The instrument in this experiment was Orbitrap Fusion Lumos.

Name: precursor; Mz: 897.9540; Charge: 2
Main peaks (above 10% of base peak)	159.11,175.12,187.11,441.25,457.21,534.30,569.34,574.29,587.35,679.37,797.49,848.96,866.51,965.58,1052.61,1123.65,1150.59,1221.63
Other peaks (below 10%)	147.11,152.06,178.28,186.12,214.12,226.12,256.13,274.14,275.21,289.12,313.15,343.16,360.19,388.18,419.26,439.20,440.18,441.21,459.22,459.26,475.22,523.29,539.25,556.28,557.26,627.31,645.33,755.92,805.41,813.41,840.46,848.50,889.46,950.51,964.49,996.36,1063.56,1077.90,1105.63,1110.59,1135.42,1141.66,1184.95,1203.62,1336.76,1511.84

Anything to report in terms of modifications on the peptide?
Affirmative: phosphorylation on S10.

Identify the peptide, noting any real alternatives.
1) SVSSNVASVS(+79.97)PIPAGSKK (firm, 99%)

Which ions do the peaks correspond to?
147.11 -> y1, 159.11 -> a2, 186.12 -> internal NV-CO, 187.11 -> b2, 214.12 -> internal NV, 226.12 -> internal PAG, 256.13 -> b3-H2O, 274.14 -> b3, 275.21 -> y2, 289.12 -> internal SSN, 313.15 -> internal PAGS, 343.16 -> b4-H2O, 388.18 -> internal VSSN, 419.26 -> y4, 441.25 -> internal PAGSK, 457.21 -> b5-H2O, 475.22 -> b5, 523.29 -> internal PIPAGS, 556.28 -> b6-H2O, 557.26 -> b6-NH3, 569.34 -> y6-H2O, 574.29 -> b6, 587.35 -> y6, 627.31 -> b7-H2O, 645.33 -> b7, 755.92 -> y16-H3PO4(2+), 797.49 -> y8, 813.41 -> b9-H2O, 848.96 -> parent-H3PO4(2+), 866.51 -> y9-H3PO4, 964.49 -> y9, 965.58 -> y10-H3PO4, 1052.61 -> y11-H3PO4, 1063.56 -> y10, 1110.59 -> b12-H3PO4, 1123.65 -> y12-H3PO4, 1150.59 -> y11, 1203.62 -> y12-H2O, 1221.63 -> y12, 1336.76 -> y14-H3PO4

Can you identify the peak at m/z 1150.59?
The peak at m/z 1150.59 is the ion y11, which here means the last 11 residues (SVSPIPAGSKK), charge 1+.